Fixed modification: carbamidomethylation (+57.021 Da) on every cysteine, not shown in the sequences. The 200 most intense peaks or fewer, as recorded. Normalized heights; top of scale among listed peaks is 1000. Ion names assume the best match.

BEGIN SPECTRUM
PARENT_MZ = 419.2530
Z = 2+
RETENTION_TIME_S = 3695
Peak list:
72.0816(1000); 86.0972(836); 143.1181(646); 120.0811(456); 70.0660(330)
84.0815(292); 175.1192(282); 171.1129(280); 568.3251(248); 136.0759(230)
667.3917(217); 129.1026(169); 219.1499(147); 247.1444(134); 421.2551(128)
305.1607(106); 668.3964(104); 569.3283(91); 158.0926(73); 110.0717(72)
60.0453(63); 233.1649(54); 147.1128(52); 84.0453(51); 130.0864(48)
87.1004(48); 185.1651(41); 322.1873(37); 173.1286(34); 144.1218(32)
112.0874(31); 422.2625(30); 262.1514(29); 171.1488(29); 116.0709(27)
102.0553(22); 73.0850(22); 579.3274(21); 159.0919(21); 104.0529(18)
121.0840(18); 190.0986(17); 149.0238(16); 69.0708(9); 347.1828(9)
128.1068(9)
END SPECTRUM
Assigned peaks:
* 72.0816 = immonium V
* 73.0850 = immonium V M+1
* 112.0874 = immonium R-NH3
* 120.0811 = immonium F
* 121.0840 = immonium F M+1
* 143.1181 = a2
* 144.1218 = a2 M+1
* 158.0926 = y1-NH3
* 171.1129 = b2
* 175.1192 = y1
* 219.1499 = internal VF-CO
* 247.1444 = internal VF
* 305.1607 = y2-NH3
* 322.1873 = y2
* 421.2551 = y3
* 422.2625 = y3 M+1
* 568.3251 = y4
* 569.3283 = y4 M+1
* 667.3917 = y5
* 668.3964 = y5 M+1
Candidate peptides:
  AVVFVFR (confidence 99%)
Monoisotopic mass: 836.4909 Da
Bonds covered: 5 of 6
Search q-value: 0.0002
Precursor neutral mass: 836.491 Da
Residues the ladder does not order: A1-V2

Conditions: The sample was sourced from Arabidopsis thaliana. Conditions of this sample: strain: Col-0; material: roots; treatment: naphthyl acetic acid; dose: 5 µM; time: 3 days after treatment (17 days growth); medium: 0.3x Murashige and Skoog, 1% sucrose, liquid; extract: anti-GFP co-immunoprecipitation of crosslinked microsomes. Peptides were generated by digestion with trypsin. Run on Q Exactive.